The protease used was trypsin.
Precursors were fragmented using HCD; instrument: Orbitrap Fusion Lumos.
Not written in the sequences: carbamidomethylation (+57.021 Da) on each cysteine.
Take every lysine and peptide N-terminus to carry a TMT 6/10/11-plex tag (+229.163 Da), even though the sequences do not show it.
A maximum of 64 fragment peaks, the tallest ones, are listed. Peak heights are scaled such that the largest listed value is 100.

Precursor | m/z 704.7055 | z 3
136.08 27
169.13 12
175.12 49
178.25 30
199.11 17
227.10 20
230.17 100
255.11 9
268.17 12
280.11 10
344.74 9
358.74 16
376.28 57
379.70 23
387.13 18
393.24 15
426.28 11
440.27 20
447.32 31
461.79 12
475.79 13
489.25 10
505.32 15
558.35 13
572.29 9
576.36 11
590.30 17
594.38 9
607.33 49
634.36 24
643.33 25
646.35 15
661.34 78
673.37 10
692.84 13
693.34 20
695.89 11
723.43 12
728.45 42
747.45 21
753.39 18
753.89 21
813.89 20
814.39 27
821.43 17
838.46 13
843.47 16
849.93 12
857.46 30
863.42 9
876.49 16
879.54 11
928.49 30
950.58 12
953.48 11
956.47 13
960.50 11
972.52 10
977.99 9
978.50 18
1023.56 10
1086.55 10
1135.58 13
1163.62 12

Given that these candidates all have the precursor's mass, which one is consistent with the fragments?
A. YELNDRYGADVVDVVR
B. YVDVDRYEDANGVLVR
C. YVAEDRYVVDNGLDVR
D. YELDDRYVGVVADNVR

Option B, YVDVDRYEDANGVLVR. Matched b and y ions per candidate: 2 for A, 13 for B, 3 for C and 3 for D.

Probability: 0.99
Assignments: 175.12 is y1 | 728.45 is y7 | 843.47 is y8 | 972.52 is y9 | 1135.58 is y10 | 646.35 is y11++ | 753.39 is y13++ | 393.24 is b1 | 607.33 is b3 | 821.43 is b5 | 692.84 is b9++ | 813.89 is b12++ | 863.42 is b13++ | 960.50 is b6-NH3 | 136.08 is imm. Y | 230.17 is whole tag | 693.34 is b9++ iso1 | 753.89 is y13++ iso1 | 814.39 is b12++ iso1